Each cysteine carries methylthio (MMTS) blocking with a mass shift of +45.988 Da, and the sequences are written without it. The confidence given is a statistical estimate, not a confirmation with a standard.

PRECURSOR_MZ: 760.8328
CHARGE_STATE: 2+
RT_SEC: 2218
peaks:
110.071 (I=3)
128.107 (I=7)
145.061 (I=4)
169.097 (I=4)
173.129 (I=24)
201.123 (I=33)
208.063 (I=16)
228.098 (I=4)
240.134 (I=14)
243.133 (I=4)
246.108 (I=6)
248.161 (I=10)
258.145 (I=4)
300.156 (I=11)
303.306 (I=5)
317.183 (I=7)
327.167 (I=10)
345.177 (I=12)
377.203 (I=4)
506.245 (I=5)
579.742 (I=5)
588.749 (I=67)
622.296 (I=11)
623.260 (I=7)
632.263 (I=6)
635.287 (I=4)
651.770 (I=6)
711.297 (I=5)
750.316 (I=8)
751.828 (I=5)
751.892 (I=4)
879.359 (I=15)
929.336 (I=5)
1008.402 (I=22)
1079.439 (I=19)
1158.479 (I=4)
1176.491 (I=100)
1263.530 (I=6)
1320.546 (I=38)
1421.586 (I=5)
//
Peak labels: 1176.491 y10, 588.749 y10²⁺, 1320.546 y12, 201.123 b2, 173.129 a2, 1008.402 y8, 1079.439 y9, 879.359 y7, 240.134 b3-H2O, 345.177 b4, 327.167 b4-H2O, 248.161 y2, 750.316 y6, 317.183 a4, 623.260 y11-H2O²⁺, 632.263 y11²⁺, 246.108 internal TGS, 651.770 y12-H2O²⁺, 1263.530 y11, 1421.586 y13, 579.742 y10-H2O²⁺, 506.245 y4, 711.297 y13²⁺, 751.828 precursor-H2O²⁺, 635.287 y5, 145.061 internal GS, 1158.479 y10-H2O, 169.097 internal PA, 258.145 b3, 228.098 internal TGS-H2O, 377.203 y3
Best hit: VTGSPAEEDEEETK
Certainty: 0.99
Bonds covered: 12 of 13; Organism: Mus musculus

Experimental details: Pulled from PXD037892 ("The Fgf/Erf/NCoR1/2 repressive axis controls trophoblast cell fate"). The specimen is from Mus musculus. The study asks how Fgf/Erk signalling inhibition in mouse trophoblast stem cells turns the repressor Erf into a partner of the NCoR1/2 co-repressor complex to drive differentiation. Flag-tagged Erf or Tbl1x was pulled down from nuclear extracts of PD0325901-treated cells and interactors were identified by mass spectrometry. These two runs are Tbl1x-3xFlag pull-downs after PD treatment. Sample conditions: strain: TSGFP trophoblast stem cell line; material: trophoblast stem cells; genotype: Tbl1x-3xFlag overexpression; treatment: PD0325901; dose: 3 µM; extract: anti-FLAG co-immunoprecipitation of nuclear extract, on-bead digest; method: Q Exactive HF. The peptides come from proteins digested with trypsin. The technique used to fragment the peptides was HCD.